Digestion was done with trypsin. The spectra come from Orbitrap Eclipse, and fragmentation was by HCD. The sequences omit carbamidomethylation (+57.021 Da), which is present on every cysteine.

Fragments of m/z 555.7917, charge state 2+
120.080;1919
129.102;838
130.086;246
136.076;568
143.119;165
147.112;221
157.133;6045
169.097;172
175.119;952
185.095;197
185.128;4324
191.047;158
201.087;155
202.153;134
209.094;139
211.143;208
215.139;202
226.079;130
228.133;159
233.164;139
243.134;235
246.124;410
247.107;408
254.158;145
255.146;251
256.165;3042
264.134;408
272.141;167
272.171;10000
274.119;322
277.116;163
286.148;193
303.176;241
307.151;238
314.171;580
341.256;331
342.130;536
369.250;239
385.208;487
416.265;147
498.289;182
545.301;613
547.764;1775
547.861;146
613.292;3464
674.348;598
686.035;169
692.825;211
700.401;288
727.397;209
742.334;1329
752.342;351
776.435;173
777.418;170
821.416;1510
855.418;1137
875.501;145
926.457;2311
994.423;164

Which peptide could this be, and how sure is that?
AIALEPEDPR
Confidence: firm

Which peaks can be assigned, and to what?
175.119 = y1, 272.171 = y2, 613.292 = y5, 307.151 = y5^2, 742.334 = y6, 855.418 = y7, 926.457 = y8, 185.128 = b2, 256.165 = b3, 369.250 = b4, 498.289 = b5, 255.146 = y2-NH3, 157.133 = a2, 341.256 = a4, 215.139 = internal LE-CO, 243.134 = internal LE, 314.171 = internal ALE, 342.130 = internal PED